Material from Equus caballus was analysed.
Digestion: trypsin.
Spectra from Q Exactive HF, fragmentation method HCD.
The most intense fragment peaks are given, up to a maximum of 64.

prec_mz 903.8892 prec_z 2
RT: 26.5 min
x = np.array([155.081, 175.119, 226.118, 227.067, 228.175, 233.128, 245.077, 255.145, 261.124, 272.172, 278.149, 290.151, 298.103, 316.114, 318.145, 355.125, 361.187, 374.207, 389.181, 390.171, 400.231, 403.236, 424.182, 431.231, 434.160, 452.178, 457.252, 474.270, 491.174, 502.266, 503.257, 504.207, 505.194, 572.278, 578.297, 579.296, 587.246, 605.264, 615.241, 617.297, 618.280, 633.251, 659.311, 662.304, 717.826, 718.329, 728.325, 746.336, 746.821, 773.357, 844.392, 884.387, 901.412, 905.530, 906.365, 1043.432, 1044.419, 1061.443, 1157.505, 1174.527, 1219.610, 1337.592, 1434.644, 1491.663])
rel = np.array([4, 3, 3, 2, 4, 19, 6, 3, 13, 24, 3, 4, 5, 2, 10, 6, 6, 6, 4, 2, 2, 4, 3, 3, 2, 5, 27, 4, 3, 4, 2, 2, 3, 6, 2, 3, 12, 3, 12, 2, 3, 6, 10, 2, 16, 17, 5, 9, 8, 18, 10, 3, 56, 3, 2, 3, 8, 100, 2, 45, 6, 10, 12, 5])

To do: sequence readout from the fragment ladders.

For precursor m/z 903.8892 and charge 2+: neutral mass 1805.764 Da.

y ladder as read from the C-terminus, with water plus a proton (19.018) as the base:
y1 175.119: +156.101 = R
y2 272.172: +97.053 = P
y3 400.231: +128.059 = Q
y4 457.252: +57.021 = G
y5 572.278: +115.026 = D
y6 659.311: +87.033 = S
y7 773.357: +114.046 = N
y8 844.392: +71.035 = A
y9 901.412: +57.020 = G
y10 1061.443: +160.031 = C(+57.02)
y11 1174.527: +113.084 = L/I
y12 1337.592: +163.065 = Y
y13 1434.644: +97.052 = P
y14 1491.663: +57.019 = G
From the final y ion to the whole peptide (MH+): 315.11 = a gap that may be E + W (this step gives no order)

The b ladder begins at 1.007 (a proton) and is read from the N-terminus:
b2 245.077: +244.070 = a gap that may be D + E, or M(+15.99) + P (this step gives no order)
b3 316.114: +71.037 = A
b? 633.251: +317.137 = a gap that may be M + W (this step gives no order)
b? 746.336: +113.085 = L/I
b? 906.365: +160.029 = C(+57.02)

The steps fix <244.070>AGPYLC[+57.0215]GANSDGQPR, where a mass stands for residues that they leave open. I and L are not distinguished.

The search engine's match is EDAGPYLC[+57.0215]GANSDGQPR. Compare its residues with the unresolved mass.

244.070: ED, 244.070 by calculation
Calculated mass 1805.764 Da; observed 1805.764 Da.

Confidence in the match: firm, 99%
Explained peaks:
155.081 internal-GP
175.119 y1
226.118 internal-QP
227.067 b2-18
233.128 internal-PY-28
245.077 b2
255.145 y2-17
261.124 internal-PY
272.172 y2
298.103 b3-18
316.114 b3
318.145 internal-GPY
355.125 b4-18
374.207 internal-PYL
389.181 internal-AGPY
400.231 y3
431.231 internal-GPYL
452.178 b5-18
457.252 y4
572.278 y5
615.241 b6-18
633.251 b6
659.311 y6
717.826 y13^2
718.329 y13^2+i
728.325 b7-18
746.336 b7
773.357 y7
844.392 y8
884.387 y9-17
901.412 y9
906.365 b8
1043.432 y10-18
1044.419 y10-17
1061.443 y10
1157.505 y11-17
1174.527 y11
1337.592 y12
1434.644 y13
1491.663 y14